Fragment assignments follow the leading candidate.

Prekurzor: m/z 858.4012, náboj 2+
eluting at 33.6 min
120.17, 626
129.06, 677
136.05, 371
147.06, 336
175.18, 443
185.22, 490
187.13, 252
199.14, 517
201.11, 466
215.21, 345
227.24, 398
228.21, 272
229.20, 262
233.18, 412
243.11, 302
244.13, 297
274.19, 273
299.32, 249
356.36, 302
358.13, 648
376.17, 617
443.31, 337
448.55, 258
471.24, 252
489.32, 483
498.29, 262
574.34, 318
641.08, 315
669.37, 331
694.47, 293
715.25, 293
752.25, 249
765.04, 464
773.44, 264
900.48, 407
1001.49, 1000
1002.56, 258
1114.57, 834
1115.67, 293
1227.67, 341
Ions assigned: 147.06 is y(1); 498.29 is y(4); 900.48 is y(8); 1001.49 is y(9); 1114.57 is y(10); 1227.67 is y(11); 376.17 is b(3); 489.32 is b(4); 715.25 is b(6); 129.06 is y(1)-18; 243.11 is b(2)-18; 358.13 is b(3)-18; 471.24 is b(4)-18; 233.18 is a(2); 574.34 is a(5); 136.05 is imm Y; 1002.56 is y(9) 13C; 1115.67 is y(10) 13C
Ranked matches:
1. EMDIIITC(+57.02)QGGSYTK	almost certain
Mods: carbamidomethylation on C8
Theoretical neutral mass: 1714.7906 Da
Mass error: -1.6 ppm
Backbone bonds with an ion: 7 of 14
From protein: Aspartate-semialdehyde dehydrogenase (asd, P57523)

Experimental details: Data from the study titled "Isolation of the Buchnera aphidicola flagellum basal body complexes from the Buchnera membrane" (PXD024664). Species: Buchnera aphidicola str. APS (Acyrthosiphon pisum). Sample conditions: strain: APS (symbiont of Acyrthosiphon pisum); material: Buchnera cells isolated from pea aphids; host: Acyrthosiphon pisum line LSR1, 4th instar. Digested with trypsin. Note that the instrument was Orbitrap Fusion. Fragment masses are of low resolution, good to about 0.5 m/z.